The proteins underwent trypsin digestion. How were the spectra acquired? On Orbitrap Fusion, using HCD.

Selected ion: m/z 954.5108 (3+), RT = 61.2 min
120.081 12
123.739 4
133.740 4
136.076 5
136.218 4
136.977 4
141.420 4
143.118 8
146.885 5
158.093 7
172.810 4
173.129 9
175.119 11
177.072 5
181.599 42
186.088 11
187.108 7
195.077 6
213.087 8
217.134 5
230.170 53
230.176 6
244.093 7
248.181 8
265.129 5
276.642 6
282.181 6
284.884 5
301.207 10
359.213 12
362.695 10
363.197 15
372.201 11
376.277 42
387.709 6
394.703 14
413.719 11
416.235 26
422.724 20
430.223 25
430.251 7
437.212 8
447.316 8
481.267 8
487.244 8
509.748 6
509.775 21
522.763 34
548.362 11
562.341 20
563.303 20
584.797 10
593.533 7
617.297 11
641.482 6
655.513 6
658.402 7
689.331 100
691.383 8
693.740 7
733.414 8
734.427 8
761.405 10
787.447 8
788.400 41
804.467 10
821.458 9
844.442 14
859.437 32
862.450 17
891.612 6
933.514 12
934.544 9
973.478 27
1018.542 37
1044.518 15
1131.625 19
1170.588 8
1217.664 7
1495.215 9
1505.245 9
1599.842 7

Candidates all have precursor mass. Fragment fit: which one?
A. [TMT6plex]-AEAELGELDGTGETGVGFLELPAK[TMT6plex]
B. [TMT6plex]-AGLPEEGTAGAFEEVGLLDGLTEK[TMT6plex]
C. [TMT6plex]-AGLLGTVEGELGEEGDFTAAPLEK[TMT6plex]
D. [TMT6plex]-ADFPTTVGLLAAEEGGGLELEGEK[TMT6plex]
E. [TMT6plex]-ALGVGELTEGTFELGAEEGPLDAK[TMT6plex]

Candidate D: [TMT6plex]-ADFPTTVGLLAAEEGGGLELEGEK[TMT6plex]. The counts of b and y ions that match are 4 for A, 3 for B, 2 for C, 13 for D and 4 for E.

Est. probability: 99%
Ion assignments:
* 376.277 = y1
* 562.341 = y3
* 691.383 = y4
* 804.467 = y5
* 933.514 = y6
* 1217.664 = y10
* 301.207 = b1
* 416.235 = b2
* 563.303 = b3
* 761.405 = b5
* 862.450 = b6
* 1018.542 = b8
* 1131.625 = b9
* 787.447 = y5-NH3
* 844.442 = b6-H2O
* 733.414 = a5
* 244.093 = EGG internal
* 120.081 = immonium F
* 230.170 = whole tag